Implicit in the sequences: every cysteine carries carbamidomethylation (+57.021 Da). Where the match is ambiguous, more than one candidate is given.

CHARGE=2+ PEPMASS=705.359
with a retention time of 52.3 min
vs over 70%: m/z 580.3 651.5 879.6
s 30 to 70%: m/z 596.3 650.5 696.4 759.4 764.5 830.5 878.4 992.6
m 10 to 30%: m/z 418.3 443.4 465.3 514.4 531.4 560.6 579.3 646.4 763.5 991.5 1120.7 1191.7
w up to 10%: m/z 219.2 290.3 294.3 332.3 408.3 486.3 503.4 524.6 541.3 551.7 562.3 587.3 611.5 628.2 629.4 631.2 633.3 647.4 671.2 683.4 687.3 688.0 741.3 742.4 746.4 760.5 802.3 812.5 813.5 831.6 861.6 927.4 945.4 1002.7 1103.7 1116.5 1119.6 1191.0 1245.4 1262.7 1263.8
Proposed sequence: FAAQLDIAN[+0.9840]GNFK (99%)
Modified residues: deamidation on N9
Intensity explained: 73%
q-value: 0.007
Neutral mass: 1408.703 Da
Order not fixed by the main ion series: none
Fragment annotation:
879.6: y8
580.3: y5
651.5: y6
992.6: y9
830.5: b8
696.4: prec-H2O(2+)
759.4: b7
596.3: y11(2+)
764.5: y7
646.4: b6
531.4: b5
465.3: y4
1120.7: y10
514.4: b5-NH3
1191.7: y11
418.3: b4
742.4: b7-NH3
408.3: y3
219.2: b2
290.3: b3
1263.8: b12
812.5: b8-H2O
294.3: y2
760.5: b7 isotope
1116.5: b11
861.6: y8-H2O
1103.7: y10-NH3
1002.7: b10
831.6: b8 isotope
503.4: a5
647.4: b6 isotope
1262.7: y12
562.3: y5-H2O

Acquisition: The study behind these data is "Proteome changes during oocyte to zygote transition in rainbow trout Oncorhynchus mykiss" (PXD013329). The sample originates from Oncorhynchus mykiss. Experimental condition: material: egg; extract: 1% SDS lysate, in-gel trypsin digest. Digestion of the proteins employed trypsin. Instrument: LTQ Orbitrap Elite; fragmentation: CID. Fragment m/z values are accurate only to about 0.5.